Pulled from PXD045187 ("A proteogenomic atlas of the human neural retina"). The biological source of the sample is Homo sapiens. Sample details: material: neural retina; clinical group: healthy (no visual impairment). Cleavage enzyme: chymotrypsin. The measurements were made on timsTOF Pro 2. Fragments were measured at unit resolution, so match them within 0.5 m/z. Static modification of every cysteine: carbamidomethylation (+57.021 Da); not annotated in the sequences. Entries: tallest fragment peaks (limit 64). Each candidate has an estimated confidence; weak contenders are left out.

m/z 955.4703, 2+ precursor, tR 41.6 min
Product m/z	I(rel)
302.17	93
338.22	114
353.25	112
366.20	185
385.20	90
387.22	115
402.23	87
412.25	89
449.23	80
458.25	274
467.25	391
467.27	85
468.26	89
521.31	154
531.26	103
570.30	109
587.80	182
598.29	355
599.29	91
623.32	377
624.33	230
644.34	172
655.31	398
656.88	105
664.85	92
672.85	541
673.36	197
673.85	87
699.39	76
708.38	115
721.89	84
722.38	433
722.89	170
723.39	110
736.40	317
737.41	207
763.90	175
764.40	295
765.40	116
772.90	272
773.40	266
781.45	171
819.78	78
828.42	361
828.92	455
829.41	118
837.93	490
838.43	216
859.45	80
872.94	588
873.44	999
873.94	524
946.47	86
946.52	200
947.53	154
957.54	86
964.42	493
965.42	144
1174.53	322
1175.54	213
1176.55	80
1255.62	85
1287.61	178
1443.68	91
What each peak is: 338.22: b3 | 366.20: y3 | 467.25: y4 or b4 | 531.26: b10^2 | 570.30: a5 | 587.80: b11^2 | 598.29: b5 | 599.29: b5 13C | 623.32: y6 | 644.34: b12^2 | 655.31: b6 | 672.85: b13^2 | 722.38: b14^2 | 736.40: y7 | 772.90: b15^2 | 872.94: b17^2 | 964.42: b9 | 965.42: b9 13C | 1174.53: b11 | 1175.54: b11 13C | 1255.62: y12 | 1287.61: b12 | 1443.68: y14 or b14
Peptide: THVEMGPPDPILGVTEAF
Confidence: almost certain
Modified residues: none; Share of listed intensity explained: 44%; Bonds covered: 11 of 17; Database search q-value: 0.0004; Protein match: Aspartate aminotransferase, mitochondrial (GOT2, P00505); Organism: Homo sapiens